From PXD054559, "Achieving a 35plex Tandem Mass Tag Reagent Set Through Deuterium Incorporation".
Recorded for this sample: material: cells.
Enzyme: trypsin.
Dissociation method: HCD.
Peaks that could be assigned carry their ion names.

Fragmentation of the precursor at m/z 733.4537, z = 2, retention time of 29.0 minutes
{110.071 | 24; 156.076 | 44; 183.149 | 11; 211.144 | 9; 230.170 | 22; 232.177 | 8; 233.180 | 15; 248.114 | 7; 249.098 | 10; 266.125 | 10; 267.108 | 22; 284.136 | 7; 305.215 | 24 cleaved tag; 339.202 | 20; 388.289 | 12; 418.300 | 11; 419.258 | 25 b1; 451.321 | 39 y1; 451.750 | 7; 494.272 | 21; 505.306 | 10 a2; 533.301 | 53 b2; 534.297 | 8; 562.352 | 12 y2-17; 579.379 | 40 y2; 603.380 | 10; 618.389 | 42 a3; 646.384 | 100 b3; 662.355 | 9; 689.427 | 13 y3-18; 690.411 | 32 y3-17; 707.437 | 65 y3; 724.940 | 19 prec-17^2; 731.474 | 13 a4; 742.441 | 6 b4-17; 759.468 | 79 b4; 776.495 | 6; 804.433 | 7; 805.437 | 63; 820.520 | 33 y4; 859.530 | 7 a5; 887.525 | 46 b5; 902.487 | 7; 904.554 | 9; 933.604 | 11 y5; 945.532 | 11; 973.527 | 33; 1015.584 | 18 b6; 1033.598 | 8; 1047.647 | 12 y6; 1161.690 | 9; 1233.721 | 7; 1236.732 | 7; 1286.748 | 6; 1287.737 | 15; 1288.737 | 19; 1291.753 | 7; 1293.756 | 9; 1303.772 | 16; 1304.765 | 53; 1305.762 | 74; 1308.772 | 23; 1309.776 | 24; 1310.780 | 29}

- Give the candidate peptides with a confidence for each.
  1) [+304.2071]-NNLIQQK[+304.2071]: secure

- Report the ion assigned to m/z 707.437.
  m/z: 707.437 | Ion: y3 | Description: the last 3 residues (QQK), charge 1+